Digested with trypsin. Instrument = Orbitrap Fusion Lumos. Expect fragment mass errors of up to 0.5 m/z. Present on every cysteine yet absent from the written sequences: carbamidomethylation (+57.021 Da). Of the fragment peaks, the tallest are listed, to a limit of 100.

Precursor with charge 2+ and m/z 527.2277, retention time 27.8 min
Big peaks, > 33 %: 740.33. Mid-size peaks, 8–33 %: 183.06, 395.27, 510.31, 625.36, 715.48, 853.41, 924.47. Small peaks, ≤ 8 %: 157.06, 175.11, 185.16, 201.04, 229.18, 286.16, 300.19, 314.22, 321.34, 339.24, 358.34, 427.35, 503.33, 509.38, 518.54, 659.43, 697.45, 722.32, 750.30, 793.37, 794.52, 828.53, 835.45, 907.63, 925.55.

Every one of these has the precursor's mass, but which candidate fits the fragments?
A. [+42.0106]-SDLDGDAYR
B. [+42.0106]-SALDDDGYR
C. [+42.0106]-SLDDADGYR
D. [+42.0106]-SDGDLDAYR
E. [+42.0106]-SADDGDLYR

[+42.0106]-SALDDDGYR, listed as B.

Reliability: near certain, 99%
Annotated peaks: y(1)-H2O at 157.06; b(2)-H2O at 183.06; b(2) at 201.04; a(3) at 286.16; b(3) at 314.22; y(2)-NH3 at 321.34; y(3) at 395.27; y(7)++ at 427.35; y(4) at 510.31; y(5) at 625.36; y(6)-H2O at 722.32; y(6) at 740.33; y(7)-H2O at 835.45; y(7) at 853.41; y(8) at 924.47; y(8) M+1 at 925.55